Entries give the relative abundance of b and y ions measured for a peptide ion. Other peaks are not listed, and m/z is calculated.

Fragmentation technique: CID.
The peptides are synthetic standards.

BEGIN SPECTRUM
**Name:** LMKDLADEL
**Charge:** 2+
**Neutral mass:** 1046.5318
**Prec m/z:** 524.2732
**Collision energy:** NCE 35
<244.631, 3> "b4++"
<245.132, 39> "b2"
<261.145, 9> "y2"
<373.227, 5> "b3"
<376.171, 17> "y3"
<394.205, 10> "b7++"
<402.211, 4> "y7++"
<447.209, 14> "y4"
<458.726, 81> "b8++"
<467.731, 13> "y8++"
<488.254, 16> "b4"
<560.293, 4> "y5"
<601.338, 32> "b5"
<672.375, 44> "b6"
<675.320, 12> "y6"
<787.402, 40> "b7"
<803.415, 100> "y7"
<916.444, 51> "b8"
<934.455, 11> "y8"
END SPECTRUM

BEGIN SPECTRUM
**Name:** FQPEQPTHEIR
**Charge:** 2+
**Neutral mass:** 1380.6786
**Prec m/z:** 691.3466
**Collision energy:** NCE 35
<276.134, 6> "b2"
<288.203, 3> "y2"
<440.735, 1> "y7++"
<554.305, 100> "y4"
<630.288, 3> "b5"
<752.405, 15> "y6"
<880.464, 5> "y7"
<1094.490, 3> "b9"
<1106.559, 34> "y9"
<1207.574, 1> "b10"
END SPECTRUM

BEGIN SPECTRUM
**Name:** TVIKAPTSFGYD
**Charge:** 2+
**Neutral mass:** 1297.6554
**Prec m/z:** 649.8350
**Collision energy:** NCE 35
<201.123, 17> "b2"
<297.108, 12> "y2"
<314.207, 21> "b3"
<354.130, 10> "y3"
<356.224, 6> "b7++"
<442.302, 20> "b4"
<473.274, 4> "b9++"
<493.235, 3> "y9++"
<501.198, 32> "y4"
<501.785, 10> "b10++"
<513.340, 40> "b5"
<549.777, 100> "y10++"
<583.316, 94> "b11++"
<588.230, 10> "y5"
<599.311, 4> "y11++"
<610.392, 6> "b6"
<689.278, 5> "y6"
<711.440, 15> "b7"
<786.330, 47> "y7"
<798.472, 23> "b8"
<857.368, 91> "y8"
<945.540, 41> "b9"
<985.463, 39> "y9"
<1002.562, 61> "b10"
<1098.547, 96> "y10"
END SPECTRUM

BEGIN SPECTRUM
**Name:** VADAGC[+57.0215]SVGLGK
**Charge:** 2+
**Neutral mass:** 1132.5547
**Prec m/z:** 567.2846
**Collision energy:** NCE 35
<171.113, 9> "b2"
<204.134, 23> "y2"
<286.140, 31> "b3"
<317.218, 11> "y3"
<357.177, 26> "b4"
<374.240, 43> "y4"
<389.200, 3> "y8++"
<414.198, 13> "b5"
<424.718, 2> "y9++"
<473.308, 16> "y5"
<482.232, 35> "y10++"
<517.750, 15> "y11++"
<560.340, 20> "y6"
<574.229, 2> "b6"
<661.261, 6> "b7"
<720.371, 28> "y7"
<760.329, 20> "b8"
<777.392, 100> "y8"
<817.351, 8> "b9"
<848.429, 40> "y9"
<930.435, 45> "b10"
<963.456, 98> "y10"
<987.456, 7> "b11"
<1034.494, 9> "y11"
END SPECTRUM

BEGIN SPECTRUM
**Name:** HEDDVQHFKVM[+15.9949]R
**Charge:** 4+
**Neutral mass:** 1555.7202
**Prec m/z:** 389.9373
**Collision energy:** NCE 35
<175.119, 2> "y1"
<211.115, 3> "y3++"
<249.085, 5> "b4++"
<267.109, 7> "b2"
<275.163, 3> "y4++"
<278.487, 15> "y6+++"
<298.619, 4> "b5++"
<321.173, 7> "y7+++"
<322.154, 4> "y2"
<336.811, 1> "b8+++"
<348.697, 27> "y5++"
<354.196, 100> "y8+++"
<362.648, 2> "b6++"
<382.136, 10> "b3"
<412.532, 4> "b10+++"
<417.226, 77> "y6++"
<421.223, 6> "y3"
<431.178, 18> "b7++"
<473.894, 20> "y11+++"
<481.255, 18> "y7++"
<497.163, 87> "b4"
<504.712, 2> "b8++"
<530.790, 4> "y8++"
<549.318, 6> "y4"
<568.760, 3> "b9++"
<588.303, 1> "y9++"
<596.231, 22> "b5"
<696.386, 5> "y5"
<724.290, 6> "b6"
END SPECTRUM

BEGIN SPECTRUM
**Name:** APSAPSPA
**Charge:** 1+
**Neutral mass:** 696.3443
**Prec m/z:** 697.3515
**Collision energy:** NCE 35
<256.129, 7> "b3"
<274.140, 6> "y3"
<327.166, 14> "b4"
<371.193, 100> "y4"
<424.219, 7> "b5"
<442.230, 21> "y5"
<511.251, 64> "b6"
<529.262, 6> "y6"
<608.304, 6> "b7"
<626.314, 14> "y7"
END SPECTRUM

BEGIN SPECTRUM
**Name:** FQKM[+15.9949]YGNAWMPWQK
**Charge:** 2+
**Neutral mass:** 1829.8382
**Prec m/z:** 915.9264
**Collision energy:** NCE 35
<275.171, 3> "y2"
<276.134, 5> "b2"
<404.229, 3> "b3"
<461.251, 6> "y3"
<551.265, 6> "b4"
<558.303, 100> "y4"
<559.266, 27> "y9++"
<689.344, 30> "y5"
<714.328, 11> "b5"
<771.349, 3> "b6"
<778.844, 47> "b12++"
<842.874, 8> "b13++"
<875.423, 29> "y6"
<885.392, 36> "b7"
<946.460, 11> "y7"
<956.429, 6> "b8"
<1060.503, 8> "y8"
<1117.525, 20> "y9"
<1142.509, 17> "b9"
<1273.549, 58> "b10"
<1280.588, 21> "y10"
<1427.624, 18> "y11"
<1555.719, 5> "y12"
<1556.681, 9> "b12"
END SPECTRUM

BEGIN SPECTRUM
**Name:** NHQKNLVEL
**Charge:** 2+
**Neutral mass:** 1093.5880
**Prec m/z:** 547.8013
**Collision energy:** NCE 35
<252.109, 32> "b2"
<261.145, 16> "y2"
<358.221, 10> "y6++"
<360.213, 7> "y3"
<368.198, 6> "b6++"
<380.168, 10> "b3"
<417.733, 29> "b7++"
<473.297, 56> "y4"
<482.254, 100> "b8++"
<490.780, 38> "y8++"
<508.263, 9> "b4"
<587.340, 2> "y5"
<622.306, 2> "b5"
<715.435, 15> "y6"
<735.390, 18> "b6"
<834.458, 99> "b7"
<843.493, 32> "y7"
<963.501, 2> "b8"
END SPECTRUM

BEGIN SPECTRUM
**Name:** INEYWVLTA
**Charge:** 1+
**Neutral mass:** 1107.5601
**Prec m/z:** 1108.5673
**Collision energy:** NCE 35
<520.240, 2> "b4"
<589.334, 5> "y5"
<706.320, 18> "b5"
<752.398, 2> "y6"
<805.388, 99> "b6"
<881.440, 2> "y7"
<918.472, 100> "b7"
<995.483, 2> "y8"
<1019.520, 64> "b8"
END SPECTRUM

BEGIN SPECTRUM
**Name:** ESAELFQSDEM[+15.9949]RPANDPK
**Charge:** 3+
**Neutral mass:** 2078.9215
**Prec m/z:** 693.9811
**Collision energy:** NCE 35
<244.166, 16> "y2"
<288.119, 1> "b3"
<359.193, 2> "y3"
<399.217, 21> "y7++"
<417.162, 2> "b4"
<530.246, 4> "b5"
<537.256, 4> "y9++"
<594.769, 10> "y10++"
<638.285, 50> "y11++"
<641.325, 6> "y6"
<677.314, 8> "b6"
<702.315, 14> "y12++"
<775.849, 100> "y13++"
<805.373, 3> "b7"
<832.391, 40> "y14++"
<896.912, 5> "y15++"
<918.889, 21> "b16++"
<932.431, 10> "y16++"
<967.415, 1> "b17++"
END SPECTRUM

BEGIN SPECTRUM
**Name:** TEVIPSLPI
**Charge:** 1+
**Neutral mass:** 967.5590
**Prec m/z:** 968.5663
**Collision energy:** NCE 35
<330.166, 1> "b3"
<443.250, 4> "b4"
<526.324, 33> "y5"
<627.335, 21> "b6"
<639.408, 5> "y6"
<740.419, 100> "b7"
<837.472, 3> "b8"
END SPECTRUM

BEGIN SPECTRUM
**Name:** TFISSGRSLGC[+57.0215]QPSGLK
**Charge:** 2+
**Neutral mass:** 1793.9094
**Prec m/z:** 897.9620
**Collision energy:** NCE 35
<317.218, 6> "y3"
<362.207, 3> "b3"
<404.250, 5> "y4"
<449.239, 2> "b4"
<501.303, 47> "y5"
<503.769, 1> "b10++"
<583.785, 1> "b11++"
<593.293, 3> "b6"
<601.819, 2> "y11++"
<629.362, 3> "y6"
<630.330, 3> "y12++"
<647.814, 3> "b12++"
<673.846, 9> "y13++"
<696.340, 3> "b13++"
<717.362, 22> "y14++"
<739.856, 2> "b14++"
<749.394, 15> "b7"
<768.367, 6> "b15++"
<773.904, 28> "y15++"
<789.392, 6> "y7"
<824.909, 7> "b16++"
<836.426, 10> "b8"
<846.414, 31> "y8"
<847.438, 14> "y16++"
<949.510, 25> "b9"
<959.498, 6> "y9"
<1006.532, 13> "b10"
<1046.530, 17> "y10"
<1166.562, 23> "b11"
<1202.631, 4> "y11"
<1259.652, 11> "y12"
<1294.621, 100> "b12"
<1346.685, 9> "y13"
<1391.674, 1> "b13"
<1433.717, 15> "y14"
<1478.706, 11> "b14"
<1535.727, 10> "b15"
<1546.801, 5> "y15"
<1648.811, 16> "b16"
END SPECTRUM

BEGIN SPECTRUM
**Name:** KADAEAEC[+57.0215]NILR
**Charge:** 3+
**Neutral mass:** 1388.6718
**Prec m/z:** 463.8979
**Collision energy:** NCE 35
<175.119, 18> "y1"
<200.139, 2> "b2"
<201.147, 9> "y3++"
<258.169, 5> "y4++"
<288.203, 73> "y2"
<293.645, 11> "b6++"
<315.166, 2> "b3"
<338.184, 47> "y5++"
<358.167, 40> "b7++"
<386.203, 8> "b4"
<401.287, 27> "y3"
<402.705, 21> "y6++"
<438.224, 40> "y7++"
<495.203, 15> "b9++"
<502.745, 2> "y8++"
<515.330, 100> "y4"
<538.264, 24> "y9++"
<551.745, 79> "b10++"
<586.283, 41> "b6"
<608.287, 20> "b11++"
<631.296, 2> "y11++"
<675.361, 48> "y5"
<715.326, 29> "b7"
<804.403, 5> "y6"
<875.440, 5> "y7"
<989.399, 5> "b9"
<1102.483, 1> "b10"
END SPECTRUM